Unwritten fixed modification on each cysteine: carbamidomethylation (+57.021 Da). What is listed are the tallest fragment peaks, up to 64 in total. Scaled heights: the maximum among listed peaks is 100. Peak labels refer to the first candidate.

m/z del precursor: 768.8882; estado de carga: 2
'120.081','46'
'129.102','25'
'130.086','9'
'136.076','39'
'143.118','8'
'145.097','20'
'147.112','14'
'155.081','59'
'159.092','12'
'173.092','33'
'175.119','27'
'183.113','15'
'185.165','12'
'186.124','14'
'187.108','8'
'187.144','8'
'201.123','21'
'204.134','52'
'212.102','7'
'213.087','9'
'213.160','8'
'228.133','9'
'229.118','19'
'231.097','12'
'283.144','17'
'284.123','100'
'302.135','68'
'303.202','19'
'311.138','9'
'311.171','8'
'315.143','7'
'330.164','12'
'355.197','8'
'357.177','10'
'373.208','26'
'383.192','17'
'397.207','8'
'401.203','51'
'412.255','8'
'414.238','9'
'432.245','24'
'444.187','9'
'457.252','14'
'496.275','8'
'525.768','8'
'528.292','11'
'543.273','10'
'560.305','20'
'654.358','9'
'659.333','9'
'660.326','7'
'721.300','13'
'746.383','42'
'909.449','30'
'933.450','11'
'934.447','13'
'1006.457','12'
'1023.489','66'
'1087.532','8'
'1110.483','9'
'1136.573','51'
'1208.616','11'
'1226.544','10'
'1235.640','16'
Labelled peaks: 147.112 y1, 204.134 y2, 303.202 y3, 432.245 y4, 560.305 y5, 746.383 y6, 909.449 y7, 1023.489 y8, 1136.573 y9, 1235.640 y10, 173.092 b2, 302.135 b3, 401.203 b4, 129.102 y1-H2O, 130.086 y1-NH3, 186.124 y2-H2O, 187.108 y2-NH3, 414.238 y4-H2O, 543.273 y5-NH3, 1006.457 y8-NH3, 155.081 b2-H2O, 284.123 b3-H2O, 383.192 b4-H2O, 496.275 b5-H2O, 145.097 a2, 373.208 a4, 185.165 int. VI-CO, 201.123 int. EV-CO, 213.087 int. TE-H2O, 213.160 int. VI, 228.133 int. IN, 229.118 int. EV, 231.097 int. TE, 315.143 int. WQ, 330.164 int. TEV, 357.177 int. QEV, 444.187 int. WQE, 136.076 imm(Y), 159.092 imm(W)
Candidates:
1. ATEVINYWQEVGK [high]
Formula: C70H105N17O22
Monoisotopic mass: 1535.7620 Da
Error: -0.1 ppm
Measured neutral mass: 1535.762 Da
Order not fixed by the main ion series: A1-T2

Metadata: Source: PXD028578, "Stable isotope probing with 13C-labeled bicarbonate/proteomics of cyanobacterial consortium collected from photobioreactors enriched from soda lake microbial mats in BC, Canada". Organism: Phormidium sp. OSCR. Stable isotope probing with 13C-bicarbonate combined with metaproteomics was used to follow carbon transfer from the cyanobacterium Candidatus Phormidium alkaliphilum to heterotrophic members of an alkaliphilic soda-lake consortium. Cultures from a stirred photobioreactor received 2% 13C bicarbonate under a 16:8 h light:dark cycle. Samples were taken initially and at the end of each day and night over two days. Experimental condition: material: cell pellet; treatment: 13C-bicarbonate (2% 13C); setting: stirred photobioreactor, 16:8 h light:dark. Proteolysis was carried out with trypsin. Fragmentation was carried out by HCD, with Q Exactive as the instrument.